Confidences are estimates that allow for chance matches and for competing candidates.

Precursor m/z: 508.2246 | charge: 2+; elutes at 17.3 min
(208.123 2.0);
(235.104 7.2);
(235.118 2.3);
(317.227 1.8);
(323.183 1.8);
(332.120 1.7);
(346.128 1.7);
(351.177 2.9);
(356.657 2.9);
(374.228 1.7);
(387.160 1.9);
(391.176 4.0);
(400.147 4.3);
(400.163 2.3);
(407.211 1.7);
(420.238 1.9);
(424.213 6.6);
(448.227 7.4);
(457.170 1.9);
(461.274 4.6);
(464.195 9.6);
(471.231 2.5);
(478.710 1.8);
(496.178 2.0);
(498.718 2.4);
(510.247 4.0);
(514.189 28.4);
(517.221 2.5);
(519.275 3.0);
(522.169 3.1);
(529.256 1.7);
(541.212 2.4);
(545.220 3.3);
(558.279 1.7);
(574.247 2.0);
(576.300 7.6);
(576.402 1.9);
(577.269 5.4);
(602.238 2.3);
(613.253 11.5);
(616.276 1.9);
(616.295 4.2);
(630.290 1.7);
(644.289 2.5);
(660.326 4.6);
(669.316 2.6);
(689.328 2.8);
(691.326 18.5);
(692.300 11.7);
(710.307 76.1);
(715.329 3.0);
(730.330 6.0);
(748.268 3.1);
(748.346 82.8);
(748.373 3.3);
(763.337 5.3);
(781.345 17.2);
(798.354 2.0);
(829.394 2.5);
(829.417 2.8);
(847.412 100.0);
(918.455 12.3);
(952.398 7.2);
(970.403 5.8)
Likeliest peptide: AYAPVGGHED [confident]
PTMs: none | Elemental formula: C44H62N12O16 | Error: -5.9 ppm | Bonds covered: 6 of 9 | Source protein: Bifunctional protein PutA (putA, A0A0H3C5Q1) | Protein's organism: Caulobacter vibrioides | Precursor neutral mass: 1014.435 Da | Peptide ends: one end was not made by the enzyme | Order not shown by the fragments: A1-Y2, H8-D10
Annotated peaks: 235.104 (b2), 351.177 (int. VGGH), 391.176 (y8++), 400.147 (y3), 448.227 (int. PVGGH), 457.170 (y4), 496.178 (y5-H2O), 514.189 (y5), 577.269 (int. PVGGHE), 613.253 (y6), 692.300 (y7-H2O), 710.307 (y7), 763.337 (y8-H2O), 781.345 (y8)

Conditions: Sample from Caulobacter vibrioides NA1000. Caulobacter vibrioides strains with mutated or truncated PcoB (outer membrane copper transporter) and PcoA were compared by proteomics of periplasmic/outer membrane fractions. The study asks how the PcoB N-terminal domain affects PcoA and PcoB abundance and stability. Recorded for this sample: strain: NA1000; medium: PYE. Proteolytic enzyme: trypsin. Measured on timsTOF Pro.